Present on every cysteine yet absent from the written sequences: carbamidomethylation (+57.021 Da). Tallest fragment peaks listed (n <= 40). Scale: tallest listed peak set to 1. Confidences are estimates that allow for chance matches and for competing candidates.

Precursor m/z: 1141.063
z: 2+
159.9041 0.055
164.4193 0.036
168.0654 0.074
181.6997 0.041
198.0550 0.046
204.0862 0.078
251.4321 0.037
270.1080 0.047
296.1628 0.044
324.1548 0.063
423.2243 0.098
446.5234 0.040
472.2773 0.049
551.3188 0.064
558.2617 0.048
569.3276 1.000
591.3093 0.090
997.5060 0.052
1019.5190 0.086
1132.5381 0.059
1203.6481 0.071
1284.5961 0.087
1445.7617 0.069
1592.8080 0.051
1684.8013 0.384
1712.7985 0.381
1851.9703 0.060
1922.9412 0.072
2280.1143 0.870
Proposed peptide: GTEAAGAMFLEAIPMSIPPEVK + a sodium ion in place of a proton (+21.982 Da) (site open)
Reliability: 40%
Competing matches: anything else, probability 60%
Neutral mass: 2280.111 Da
Annotation:
  270.1080 b3-H2O
  324.1548 PPE internal
  423.2243 PPEV internal
  472.2773 y4
  551.3188 y5-H2O
  558.2617 b7
  569.3276 y5
  997.5060 y19++
  1132.5381 p-NH3++
  1284.5961 b13
  1445.7617 y13
  1592.8080 y14
  1684.8013 a17
  1712.7985 b17
  1851.9703 y17
  1922.9412 y18

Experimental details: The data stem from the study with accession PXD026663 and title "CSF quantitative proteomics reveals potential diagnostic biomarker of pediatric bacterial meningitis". This sample is of Homo sapiens origin. Experimental condition: material: cerebrospinal fluid. Protease for the digest: trypsin. The experiment used Q Exactive as its mass spectrometer. Where isotope peaks gave a fragment's charge, it was converted to its singly charged m/z.